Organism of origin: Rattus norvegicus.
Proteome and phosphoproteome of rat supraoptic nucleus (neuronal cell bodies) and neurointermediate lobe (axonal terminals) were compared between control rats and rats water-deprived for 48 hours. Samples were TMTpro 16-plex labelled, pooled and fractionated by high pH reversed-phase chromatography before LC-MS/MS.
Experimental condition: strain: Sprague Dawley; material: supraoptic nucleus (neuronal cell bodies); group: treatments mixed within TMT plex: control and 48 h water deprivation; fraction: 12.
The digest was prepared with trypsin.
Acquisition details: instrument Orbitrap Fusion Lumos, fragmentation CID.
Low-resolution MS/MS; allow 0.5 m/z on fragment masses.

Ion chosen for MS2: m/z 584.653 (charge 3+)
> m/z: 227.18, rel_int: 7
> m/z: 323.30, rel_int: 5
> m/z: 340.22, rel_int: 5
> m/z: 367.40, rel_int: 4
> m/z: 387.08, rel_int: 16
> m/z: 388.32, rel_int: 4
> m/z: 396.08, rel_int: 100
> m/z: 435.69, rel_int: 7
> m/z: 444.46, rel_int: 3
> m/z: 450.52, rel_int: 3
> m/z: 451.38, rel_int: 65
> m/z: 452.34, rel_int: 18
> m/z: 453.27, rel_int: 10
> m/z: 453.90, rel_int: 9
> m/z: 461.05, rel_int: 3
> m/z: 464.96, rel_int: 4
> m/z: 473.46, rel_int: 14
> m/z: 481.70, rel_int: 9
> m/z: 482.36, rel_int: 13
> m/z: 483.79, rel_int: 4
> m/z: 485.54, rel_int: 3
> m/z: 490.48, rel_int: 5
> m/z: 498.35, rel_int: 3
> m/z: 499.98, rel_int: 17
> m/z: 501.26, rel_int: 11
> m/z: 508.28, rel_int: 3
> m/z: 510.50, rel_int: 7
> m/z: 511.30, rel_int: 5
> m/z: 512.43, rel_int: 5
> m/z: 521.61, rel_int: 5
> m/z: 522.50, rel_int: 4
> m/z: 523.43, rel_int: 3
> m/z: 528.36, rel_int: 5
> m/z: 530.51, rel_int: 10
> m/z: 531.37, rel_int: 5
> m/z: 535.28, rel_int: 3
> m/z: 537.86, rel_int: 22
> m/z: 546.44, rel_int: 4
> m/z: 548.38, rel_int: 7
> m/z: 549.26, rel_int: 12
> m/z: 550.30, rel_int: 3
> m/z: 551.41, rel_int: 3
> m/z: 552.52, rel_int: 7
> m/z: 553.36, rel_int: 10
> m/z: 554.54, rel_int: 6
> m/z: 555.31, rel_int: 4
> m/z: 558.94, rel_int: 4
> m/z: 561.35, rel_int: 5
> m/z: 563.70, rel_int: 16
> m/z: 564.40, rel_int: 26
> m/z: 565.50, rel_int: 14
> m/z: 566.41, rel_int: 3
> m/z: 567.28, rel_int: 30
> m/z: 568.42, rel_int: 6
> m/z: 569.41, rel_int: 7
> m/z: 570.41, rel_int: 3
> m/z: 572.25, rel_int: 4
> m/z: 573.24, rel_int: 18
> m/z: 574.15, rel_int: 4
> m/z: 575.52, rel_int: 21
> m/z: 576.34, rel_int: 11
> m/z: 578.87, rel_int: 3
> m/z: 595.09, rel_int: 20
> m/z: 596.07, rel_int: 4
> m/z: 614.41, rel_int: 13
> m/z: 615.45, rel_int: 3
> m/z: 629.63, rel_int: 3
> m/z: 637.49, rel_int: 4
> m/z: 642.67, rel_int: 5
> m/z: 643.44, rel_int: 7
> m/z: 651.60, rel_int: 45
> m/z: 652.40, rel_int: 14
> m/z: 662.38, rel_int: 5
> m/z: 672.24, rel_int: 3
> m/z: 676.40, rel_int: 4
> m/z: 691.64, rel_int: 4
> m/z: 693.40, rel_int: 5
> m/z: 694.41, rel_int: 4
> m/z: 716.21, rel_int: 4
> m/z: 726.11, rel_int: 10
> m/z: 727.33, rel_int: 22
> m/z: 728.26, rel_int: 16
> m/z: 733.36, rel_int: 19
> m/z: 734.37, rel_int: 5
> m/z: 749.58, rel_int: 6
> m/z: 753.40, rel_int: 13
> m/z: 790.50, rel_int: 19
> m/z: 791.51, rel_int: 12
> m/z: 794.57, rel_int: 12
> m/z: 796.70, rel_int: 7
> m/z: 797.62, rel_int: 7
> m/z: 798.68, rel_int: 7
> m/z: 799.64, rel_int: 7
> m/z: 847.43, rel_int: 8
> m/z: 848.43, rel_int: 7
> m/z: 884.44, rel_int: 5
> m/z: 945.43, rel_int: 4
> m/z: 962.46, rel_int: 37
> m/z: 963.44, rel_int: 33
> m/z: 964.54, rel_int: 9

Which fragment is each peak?
396.08  y4++
451.38  y1
452.34  y1 iso1
481.70  b6++
501.26  y6-H2O++
530.51  b7++
548.38  b2
564.40  y2
595.09  b8++
651.60  b9++
662.38  b3
693.40  y3
733.36  b4
734.37  b4 iso1
790.50  y4
791.51  y4 iso1
847.43  b5
962.46  b6

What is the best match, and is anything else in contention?
1. [TMTpro]-NENANDPELK[TMTpro]: 99%